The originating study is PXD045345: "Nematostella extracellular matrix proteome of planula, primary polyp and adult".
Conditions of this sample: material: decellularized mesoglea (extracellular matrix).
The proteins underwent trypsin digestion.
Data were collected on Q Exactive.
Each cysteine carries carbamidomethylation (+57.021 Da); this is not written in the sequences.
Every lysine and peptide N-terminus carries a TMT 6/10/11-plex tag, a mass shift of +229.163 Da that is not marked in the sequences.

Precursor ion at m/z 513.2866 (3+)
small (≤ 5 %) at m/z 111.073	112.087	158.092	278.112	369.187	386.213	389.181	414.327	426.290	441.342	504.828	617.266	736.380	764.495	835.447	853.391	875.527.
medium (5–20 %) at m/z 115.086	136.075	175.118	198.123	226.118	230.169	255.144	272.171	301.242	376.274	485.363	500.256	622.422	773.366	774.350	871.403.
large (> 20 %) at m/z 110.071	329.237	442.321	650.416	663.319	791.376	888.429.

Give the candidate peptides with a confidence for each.
VIAHPQYNNPR
ID confidence: very high

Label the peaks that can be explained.
175.118 -> y1, 272.171 -> y2, 386.213 -> y3, 500.256 -> y4, 663.319 -> y5, 791.376 -> y6, 888.429 -> y7, 329.237 -> b1, 442.321 -> b2, 650.416 -> b4, 875.527 -> b6, 158.092 -> y1-NH3, 255.144 -> y2-NH3, 369.187 -> y3-NH3, 774.350 -> y6-NH3, 871.403 -> y7-NH3, 301.242 -> a1, 414.327 -> a2, 485.363 -> a3, 622.422 -> a4, 198.123 -> int PQ-CO, 226.118 -> int PQ, 278.112 -> int YN, 389.181 -> int PQY, 617.266 -> int PQYNN, 110.071 -> immonium H, 112.087 -> immonium R-NH3, 136.075 -> immonium Y, 230.169 -> whole tag, 111.073 -> immonium H 13C

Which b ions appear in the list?
b1, b2, b4 and b6.